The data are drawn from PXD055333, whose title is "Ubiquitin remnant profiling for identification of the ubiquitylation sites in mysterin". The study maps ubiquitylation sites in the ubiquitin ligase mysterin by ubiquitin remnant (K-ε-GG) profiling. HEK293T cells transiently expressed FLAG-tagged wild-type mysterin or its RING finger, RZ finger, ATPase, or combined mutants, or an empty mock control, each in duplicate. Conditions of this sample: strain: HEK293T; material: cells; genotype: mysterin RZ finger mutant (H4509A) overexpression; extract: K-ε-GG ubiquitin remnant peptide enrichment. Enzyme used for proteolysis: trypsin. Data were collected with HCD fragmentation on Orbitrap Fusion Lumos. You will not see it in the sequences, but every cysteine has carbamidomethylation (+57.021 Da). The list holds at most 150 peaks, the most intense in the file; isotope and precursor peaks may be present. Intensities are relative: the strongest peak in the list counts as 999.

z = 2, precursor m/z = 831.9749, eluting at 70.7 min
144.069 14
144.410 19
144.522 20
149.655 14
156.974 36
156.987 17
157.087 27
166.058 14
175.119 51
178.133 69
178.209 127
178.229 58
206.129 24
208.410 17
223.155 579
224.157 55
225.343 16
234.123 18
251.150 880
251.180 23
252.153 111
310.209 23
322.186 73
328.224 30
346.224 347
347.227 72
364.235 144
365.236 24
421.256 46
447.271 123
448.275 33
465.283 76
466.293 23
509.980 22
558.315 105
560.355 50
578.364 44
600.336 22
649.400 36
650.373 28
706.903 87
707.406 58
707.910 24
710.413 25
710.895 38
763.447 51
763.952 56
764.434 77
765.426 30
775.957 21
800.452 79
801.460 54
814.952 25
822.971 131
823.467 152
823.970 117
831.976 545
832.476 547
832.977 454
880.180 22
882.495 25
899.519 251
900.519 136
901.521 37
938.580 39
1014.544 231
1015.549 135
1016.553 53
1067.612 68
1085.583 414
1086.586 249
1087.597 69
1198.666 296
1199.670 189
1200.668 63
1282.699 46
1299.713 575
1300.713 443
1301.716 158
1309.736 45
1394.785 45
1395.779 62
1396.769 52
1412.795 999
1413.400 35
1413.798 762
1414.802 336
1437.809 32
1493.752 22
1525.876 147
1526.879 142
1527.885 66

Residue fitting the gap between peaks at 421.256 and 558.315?
The gap comes to 137.059. The residue that fits is histidine (H), residue mass 137.059.

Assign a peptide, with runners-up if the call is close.
HLLTLADVK[GG]HVFR [0.99]

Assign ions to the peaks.
175.119  y1 +R
322.186  y2 +F
421.256  y3 +V
558.315  y4 +H
800.452  y5 +K[GG]
899.519  y6 +V
1014.544  y7 +D
1085.583  y8 +A
1198.666  y9 +L
1299.713  y10 +T
1412.795  y11 +L
706.903  y11++
1525.876  y12 +L
763.447  y12++
251.150  b2 +HL
364.235  b3 +L
465.283  b4 +T
578.364  b5 +L
649.400  b6 +A
764.434  b7 +D
882.495  y6-NH3
1282.699  y10-NH3
1394.785  y11-H2O
1395.779  y11-NH3
346.224  b3-H2O
447.271  b4-H2O
560.355  b5-H2O
223.155  a2
822.971  p-H2O++
823.467  p-NH3++
831.976  p++
310.209  internal-LLT-H2O
328.224  internal-LLT
224.157  a2 13C
252.153  b2 13C
347.227  b3-H2O 13C
365.236  b3 13C
448.275  b4-H2O 13C
707.406  y11++ 13C
707.910  y11++ 13C2
763.952  y12++ 13C
801.460  y5 13C
823.970  p-NH3++ 13C
832.476  p++ 13C
832.977  p++ 13C2
900.519  y6 13C
901.521  y6 13C2
1015.549  y7 13C
1016.553  y7 13C2
1086.586  y8 13C
1087.597  y8 13C2
1199.670  y9 13C
1200.668  y9 13C2
1300.713  y10 13C
1301.716  y10 13C2
1413.798  y11 13C
1414.802  y11 13C2
1526.879  y12 13C
1527.885  y12 13C2